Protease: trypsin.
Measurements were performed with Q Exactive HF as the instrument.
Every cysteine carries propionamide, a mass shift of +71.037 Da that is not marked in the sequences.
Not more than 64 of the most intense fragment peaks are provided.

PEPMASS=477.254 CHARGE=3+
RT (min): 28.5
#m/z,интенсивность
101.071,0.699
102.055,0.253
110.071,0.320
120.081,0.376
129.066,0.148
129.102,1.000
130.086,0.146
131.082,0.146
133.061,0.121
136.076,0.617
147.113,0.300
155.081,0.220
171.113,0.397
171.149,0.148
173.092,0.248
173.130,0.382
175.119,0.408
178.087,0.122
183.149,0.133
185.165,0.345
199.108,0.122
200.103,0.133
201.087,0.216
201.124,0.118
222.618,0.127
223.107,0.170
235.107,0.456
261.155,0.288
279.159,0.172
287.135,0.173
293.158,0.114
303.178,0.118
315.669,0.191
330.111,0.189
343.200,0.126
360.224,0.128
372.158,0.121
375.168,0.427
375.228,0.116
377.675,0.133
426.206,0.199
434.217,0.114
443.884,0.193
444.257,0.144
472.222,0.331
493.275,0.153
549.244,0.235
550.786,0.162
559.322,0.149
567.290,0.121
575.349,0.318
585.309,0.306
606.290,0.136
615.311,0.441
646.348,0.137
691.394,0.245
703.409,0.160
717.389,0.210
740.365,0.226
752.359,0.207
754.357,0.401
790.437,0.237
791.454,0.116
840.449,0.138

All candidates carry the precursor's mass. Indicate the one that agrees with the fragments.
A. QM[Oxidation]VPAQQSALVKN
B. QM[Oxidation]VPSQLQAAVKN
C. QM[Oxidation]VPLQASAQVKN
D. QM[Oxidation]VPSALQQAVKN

Option: C; peptide: QM[Oxidation]VPLQASAQVKN.

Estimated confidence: near certain
Marked peaks: 101.07: a1, 131.08: y2++, 133.06: y1, 261.16: y2, 287.14: int. QAS, 343.20: y3-NH3, 360.22: y3, 375.17: b3, 472.22: b4, 559.32: y5, 567.29: b5-H2O, 585.31: b5, 646.35: y6, 717.39: y7